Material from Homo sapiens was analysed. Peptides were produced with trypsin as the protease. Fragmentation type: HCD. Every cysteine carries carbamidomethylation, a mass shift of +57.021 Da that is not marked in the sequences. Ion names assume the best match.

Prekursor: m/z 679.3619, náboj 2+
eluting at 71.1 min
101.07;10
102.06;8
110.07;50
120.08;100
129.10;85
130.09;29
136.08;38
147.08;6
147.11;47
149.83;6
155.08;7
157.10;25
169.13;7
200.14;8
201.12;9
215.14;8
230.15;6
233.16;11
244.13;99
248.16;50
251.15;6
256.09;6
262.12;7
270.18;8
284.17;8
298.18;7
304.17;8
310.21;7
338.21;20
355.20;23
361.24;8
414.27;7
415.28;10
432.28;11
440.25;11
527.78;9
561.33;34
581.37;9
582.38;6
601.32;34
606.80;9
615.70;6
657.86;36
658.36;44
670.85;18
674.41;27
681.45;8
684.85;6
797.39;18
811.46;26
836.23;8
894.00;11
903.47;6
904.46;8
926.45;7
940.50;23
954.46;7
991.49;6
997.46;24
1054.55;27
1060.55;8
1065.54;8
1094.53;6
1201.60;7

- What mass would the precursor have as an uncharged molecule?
  A neutral mass of 1356.709 Da follows from (m/z − 1.00728) × 2.

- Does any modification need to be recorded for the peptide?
  The answer is yes: carbamylation on the N-terminus.

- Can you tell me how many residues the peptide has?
  11 residues in total.

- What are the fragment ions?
  imm(E)	102.06
imm(H)	110.07
imm(F)	120.08
a1	129.10
y1-NH3	130.09
y1	147.11
b1	157.10
LT internal	215.14
y2-H2O	230.15
y2	248.16
HI internal	251.15
b2	304.17
y3	361.24
y4-H2O	414.27
y4	432.28
y9 2+	527.78
y5	561.33
y10 2+	601.32
prec-NH3 2+	670.85
y6	674.41
b6	797.39
y7	811.46
b7	926.45
y8	940.50
b8	997.46
y9	1054.55
y10	1201.60

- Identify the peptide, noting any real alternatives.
  (carb)-LFNEHIEALTK
P(correct): 0.99

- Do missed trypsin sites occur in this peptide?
  None present.

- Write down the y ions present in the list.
  y1, y2, y3, y4, y5, y6, y7, y8, y9 and y10.

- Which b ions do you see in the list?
  b1, b2, b6, b7 and b8.

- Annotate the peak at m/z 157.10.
  Peak at m/z 157.10, assigned b1: the first residue (L), charge 1+.